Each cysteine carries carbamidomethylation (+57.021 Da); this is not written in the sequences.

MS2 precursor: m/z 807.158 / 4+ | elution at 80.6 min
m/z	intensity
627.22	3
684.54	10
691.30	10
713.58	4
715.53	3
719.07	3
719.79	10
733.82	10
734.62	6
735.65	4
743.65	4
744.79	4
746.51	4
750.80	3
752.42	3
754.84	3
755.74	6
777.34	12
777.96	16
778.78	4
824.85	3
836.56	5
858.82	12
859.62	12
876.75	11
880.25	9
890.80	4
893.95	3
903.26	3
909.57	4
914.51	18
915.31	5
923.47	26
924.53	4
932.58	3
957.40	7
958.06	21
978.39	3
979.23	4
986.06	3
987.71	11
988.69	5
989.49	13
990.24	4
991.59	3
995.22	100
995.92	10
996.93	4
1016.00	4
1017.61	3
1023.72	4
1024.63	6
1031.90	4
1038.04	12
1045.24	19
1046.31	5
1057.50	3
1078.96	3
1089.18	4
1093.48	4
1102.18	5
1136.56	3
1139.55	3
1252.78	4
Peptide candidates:
* LELELRPTGEIEQYSVSATYELQREDR isolated at M+1	leaning
* LELELRPTGEIEQ(deam)YSVSATYELQREDR	doubtful
From protein: Apolipoprotein B-100 (APOB, P04114)
Taxon: Homo sapiens
Assignments (best match):
684.54,y11 2+
777.34,y13 2+
858.82,y14 2+
987.71,y16 2+
876.75,y22 3+
995.22,y25 3+
1038.04,y26 3+
880.25,b15 2+
991.59,b9-H2O

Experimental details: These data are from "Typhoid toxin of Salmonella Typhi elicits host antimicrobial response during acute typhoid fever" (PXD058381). Sample origin: Homo sapiens. Sample conditions: material: blood plasma, immunodepleted of 14 abundant proteins. Peptides were generated by digestion with trypsin. Measured on LTQ Orbitrap Elite (CID). Expect fragment mass errors of up to 0.5 m/z.